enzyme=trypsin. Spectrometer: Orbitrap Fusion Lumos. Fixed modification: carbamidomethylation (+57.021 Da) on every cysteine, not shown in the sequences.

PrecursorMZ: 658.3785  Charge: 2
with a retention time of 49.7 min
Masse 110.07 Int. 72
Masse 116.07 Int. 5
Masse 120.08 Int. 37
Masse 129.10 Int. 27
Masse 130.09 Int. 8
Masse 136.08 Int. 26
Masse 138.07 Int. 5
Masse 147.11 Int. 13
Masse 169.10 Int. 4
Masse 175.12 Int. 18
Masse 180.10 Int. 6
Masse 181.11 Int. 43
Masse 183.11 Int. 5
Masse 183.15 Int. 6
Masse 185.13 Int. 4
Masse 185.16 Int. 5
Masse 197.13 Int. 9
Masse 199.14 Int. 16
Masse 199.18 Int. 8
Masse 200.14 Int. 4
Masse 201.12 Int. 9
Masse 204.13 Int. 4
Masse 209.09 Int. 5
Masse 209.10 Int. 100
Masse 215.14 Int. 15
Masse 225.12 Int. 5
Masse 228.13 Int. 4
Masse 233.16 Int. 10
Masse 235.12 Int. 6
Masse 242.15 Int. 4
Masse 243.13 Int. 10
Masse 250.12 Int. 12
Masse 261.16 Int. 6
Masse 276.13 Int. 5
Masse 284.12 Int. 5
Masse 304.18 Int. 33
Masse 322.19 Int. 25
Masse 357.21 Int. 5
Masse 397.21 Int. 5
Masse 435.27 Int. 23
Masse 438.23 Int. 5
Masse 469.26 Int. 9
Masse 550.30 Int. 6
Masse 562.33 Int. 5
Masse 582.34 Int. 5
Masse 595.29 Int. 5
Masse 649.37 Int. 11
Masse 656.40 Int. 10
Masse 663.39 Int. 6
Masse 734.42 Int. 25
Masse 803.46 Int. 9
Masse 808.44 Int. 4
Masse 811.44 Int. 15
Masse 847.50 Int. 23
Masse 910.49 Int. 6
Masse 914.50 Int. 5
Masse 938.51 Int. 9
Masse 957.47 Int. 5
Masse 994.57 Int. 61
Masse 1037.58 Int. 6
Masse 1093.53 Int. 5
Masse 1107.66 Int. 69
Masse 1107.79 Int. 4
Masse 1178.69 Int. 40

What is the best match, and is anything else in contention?
HAIFLAIDIFR (confidence 0.99)

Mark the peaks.
imm. H 110.07
imm. F 120.08
y1 175.12
a2 181.11
int. AI 185.13
b2 209.10
int. IF-CO 233.16
int. IF 261.16
b3-H2O 304.18
b3 322.19
y3 435.27
b4 469.26
y4 550.30
b5 582.34
precursor-H2O++ 649.37
y5 663.39
y6 734.42
y7 847.50
b9 994.57
y9 1107.66
y10 1178.69

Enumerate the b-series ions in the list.
b2, b3, b4, b5 and b9.

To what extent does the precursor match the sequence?
The m/z calculates to 658.3797, so the error is -1.8 ppm.

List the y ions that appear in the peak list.
y1, y3, y4, y5, y6, y7, y9 and y10.

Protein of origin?
4-hydroxythreonine-4-phosphate dehydrogenase (CLI71_11690, A0A2A6ECQ8), residues 316 to 326 (other genes whose proteins hold it: 6).